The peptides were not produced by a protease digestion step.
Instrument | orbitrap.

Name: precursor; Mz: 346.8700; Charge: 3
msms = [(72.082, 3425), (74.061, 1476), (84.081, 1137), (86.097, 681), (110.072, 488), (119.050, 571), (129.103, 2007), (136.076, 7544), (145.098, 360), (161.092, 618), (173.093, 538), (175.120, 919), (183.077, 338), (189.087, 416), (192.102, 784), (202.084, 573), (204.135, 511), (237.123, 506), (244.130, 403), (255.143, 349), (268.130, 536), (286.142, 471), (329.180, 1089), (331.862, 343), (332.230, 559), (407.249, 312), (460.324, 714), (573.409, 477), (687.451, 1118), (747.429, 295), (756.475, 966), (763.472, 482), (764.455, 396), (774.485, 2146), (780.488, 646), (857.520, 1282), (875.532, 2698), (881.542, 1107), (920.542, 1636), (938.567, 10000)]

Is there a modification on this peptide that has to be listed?
No modifications to list.

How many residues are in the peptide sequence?
The peptide has 9 residues.

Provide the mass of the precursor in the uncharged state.
1037.588 Da. Working: subtract the proton mass 1.00728 from the m/z, then multiply by 3.

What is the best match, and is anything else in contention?
YTSNIKKGK 0.99

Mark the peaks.
y1++ at 74.061; y2+ at 204.135; y3+ at 332.230; y4+ at 460.324; y5+ at 573.409; y6+ at 687.451; y7+ at 774.485; y8+ at 875.532; y1-H2O+ at 129.103; y7-H2O+ at 756.475; y8-H2O+ at 857.520; a2+ at 237.123; internal TS-CO at 161.092; internal TS at 189.087; internal SN at 202.084; immonium K-NH3 at 84.081; immonium L/I at 86.097; immonium Y at 136.076

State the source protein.
SEC14-like protein 1 (SEC14L1, Q92503), residues 152 to 160.

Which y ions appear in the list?
y1, y2, y3, y4, y5, y6, y7 and y8.

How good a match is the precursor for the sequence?
theoretical_mz=346.8696; error=+1.2 ppm.